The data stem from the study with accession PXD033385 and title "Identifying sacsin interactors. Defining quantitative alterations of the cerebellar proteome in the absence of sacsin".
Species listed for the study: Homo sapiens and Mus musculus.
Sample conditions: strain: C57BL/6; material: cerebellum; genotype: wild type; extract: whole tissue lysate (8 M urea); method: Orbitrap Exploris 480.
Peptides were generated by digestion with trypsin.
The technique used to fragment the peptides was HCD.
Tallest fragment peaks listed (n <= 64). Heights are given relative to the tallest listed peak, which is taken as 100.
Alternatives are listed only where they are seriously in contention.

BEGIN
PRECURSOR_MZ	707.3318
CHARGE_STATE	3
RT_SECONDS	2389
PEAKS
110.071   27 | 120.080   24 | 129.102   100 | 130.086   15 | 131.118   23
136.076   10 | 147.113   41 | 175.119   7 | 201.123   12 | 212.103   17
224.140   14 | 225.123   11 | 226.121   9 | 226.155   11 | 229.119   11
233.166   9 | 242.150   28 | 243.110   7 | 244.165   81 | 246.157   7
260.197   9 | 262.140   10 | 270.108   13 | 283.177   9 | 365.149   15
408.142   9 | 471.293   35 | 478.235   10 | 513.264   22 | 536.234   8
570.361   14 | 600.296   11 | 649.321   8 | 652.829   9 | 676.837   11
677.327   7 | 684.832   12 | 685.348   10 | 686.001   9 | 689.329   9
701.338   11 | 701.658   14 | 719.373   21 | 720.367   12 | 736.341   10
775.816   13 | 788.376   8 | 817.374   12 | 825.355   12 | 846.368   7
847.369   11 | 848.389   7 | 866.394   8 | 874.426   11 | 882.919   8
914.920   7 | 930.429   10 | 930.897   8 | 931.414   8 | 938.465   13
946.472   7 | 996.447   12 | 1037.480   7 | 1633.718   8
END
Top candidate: KYEDICPSTHNM(ox)DVPNIK (high, 95%)
PTMs: oxidation on M12 | Chemical formula: C90H142N24O31S2 | Calculated mass: 2118.9714 Da | Explained intensity: 42% | Bonds covered: 10 of 17 | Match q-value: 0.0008
Interpreted peaks: {"129.102": "y1-H2O", "147.113": "y1", "471.293": "y4", "110.071": "imm H", "130.086": "y1-NH3", "701.658": "p-NH3(3+)", "570.361": "y5", "775.816": "b13(2+)", "684.832": "y12(2+)", "825.355": "b14(2+)", "996.447": "y17(2+)", "736.341": "y13(2+)", "136.076": "imm Y", "686.001": "p-CH4SO(3+)", "408.142": "YED internal", "652.829": "y12-CH4SO(2+)", "260.197": "y2", "882.919": "y16-CH4SO(2+)", "649.321": "b5", "536.234": "b4", "930.897": "b16(2+)", "914.920": "y16(2+)", "946.472": "y8"}